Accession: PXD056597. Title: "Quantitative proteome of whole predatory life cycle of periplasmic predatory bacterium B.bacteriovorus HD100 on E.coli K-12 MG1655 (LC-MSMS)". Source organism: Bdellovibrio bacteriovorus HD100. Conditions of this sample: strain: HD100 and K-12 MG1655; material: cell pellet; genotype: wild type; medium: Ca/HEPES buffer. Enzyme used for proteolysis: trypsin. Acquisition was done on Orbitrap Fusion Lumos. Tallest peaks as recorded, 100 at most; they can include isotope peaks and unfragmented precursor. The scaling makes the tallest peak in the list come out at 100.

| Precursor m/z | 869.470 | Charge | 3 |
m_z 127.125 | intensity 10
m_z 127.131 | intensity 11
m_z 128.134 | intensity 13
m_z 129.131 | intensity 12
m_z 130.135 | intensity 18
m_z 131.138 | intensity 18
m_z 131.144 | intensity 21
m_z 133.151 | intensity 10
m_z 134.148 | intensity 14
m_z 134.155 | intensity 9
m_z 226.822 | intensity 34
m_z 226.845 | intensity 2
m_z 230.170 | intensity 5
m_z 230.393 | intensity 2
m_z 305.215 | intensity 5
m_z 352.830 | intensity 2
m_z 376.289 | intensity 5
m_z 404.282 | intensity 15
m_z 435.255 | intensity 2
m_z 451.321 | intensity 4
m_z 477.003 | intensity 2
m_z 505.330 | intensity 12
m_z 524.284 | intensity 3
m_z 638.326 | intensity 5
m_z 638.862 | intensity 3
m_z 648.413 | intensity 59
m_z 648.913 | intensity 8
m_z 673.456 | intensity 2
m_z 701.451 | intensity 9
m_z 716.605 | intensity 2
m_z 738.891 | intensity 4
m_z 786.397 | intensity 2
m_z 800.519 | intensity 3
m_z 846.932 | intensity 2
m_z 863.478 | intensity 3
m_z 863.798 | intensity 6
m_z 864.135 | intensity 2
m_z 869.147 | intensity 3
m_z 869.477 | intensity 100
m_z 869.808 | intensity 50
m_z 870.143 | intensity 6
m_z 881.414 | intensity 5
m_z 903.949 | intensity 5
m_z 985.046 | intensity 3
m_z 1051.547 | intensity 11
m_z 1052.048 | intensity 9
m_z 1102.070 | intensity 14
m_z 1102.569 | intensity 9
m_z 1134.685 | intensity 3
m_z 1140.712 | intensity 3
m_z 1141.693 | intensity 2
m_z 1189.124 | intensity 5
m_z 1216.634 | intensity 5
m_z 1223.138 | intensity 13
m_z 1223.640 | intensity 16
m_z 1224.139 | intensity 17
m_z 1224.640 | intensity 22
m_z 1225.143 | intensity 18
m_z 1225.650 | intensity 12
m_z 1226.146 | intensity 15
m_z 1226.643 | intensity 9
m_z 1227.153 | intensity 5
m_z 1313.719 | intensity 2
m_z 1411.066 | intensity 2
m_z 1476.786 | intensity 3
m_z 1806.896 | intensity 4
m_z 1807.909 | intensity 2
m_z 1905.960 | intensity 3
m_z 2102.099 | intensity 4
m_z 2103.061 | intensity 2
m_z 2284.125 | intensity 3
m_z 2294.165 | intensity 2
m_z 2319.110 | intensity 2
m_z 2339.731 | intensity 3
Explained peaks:
ion	m/z
y4+	524.284
y5+	638.326
y7+	881.414
y8+	1313.719
y9+	1476.786
y9++	738.891
y11++	846.932
y12+	1806.896
y12++	903.949
y13+	1905.960
y15+	2102.099
y15++	1051.547
y16++	1102.070
b1+	404.282
b2+	505.330
b4+	701.451
b5+	800.519
b12++	985.046
a1+	376.289
a4+	673.456
parent-H2O+++	863.478
parent-NH3+++	863.798
parent+++	869.477
tag ion	305.215
tag reporter	127.125
tag reporter	127.131
tag reporter	128.134
tag reporter	129.131
tag reporter	130.135
tag reporter	131.138
tag reporter	131.144
tag reporter	133.151
tag reporter	134.148
tag reporter	134.155
parent-NH3+++ isotope	864.135
parent+++ isotope	869.808
parent+++ 2nd isotope	870.143
y15++ isotope	1052.048
y16++ isotope	1102.569
y12+ isotope	1807.909
Best match: (tmtpro)-VTPVVNSEYK(tmtpro)NENYVSR
Probability: 0.99
Calculated monoisotopic mass: 2605.3997 Da
Explained intensity: 61%
Cleavages seen: 10 of 16
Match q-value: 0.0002
Protein match: Fibronectin type-III domain-containing protein (Bd3027, Q6MIW8)
Neutral mass: 2605.388 Da
Order not shown by the fragments: P3-V4, S7-E8, N11-E12, Y14-R17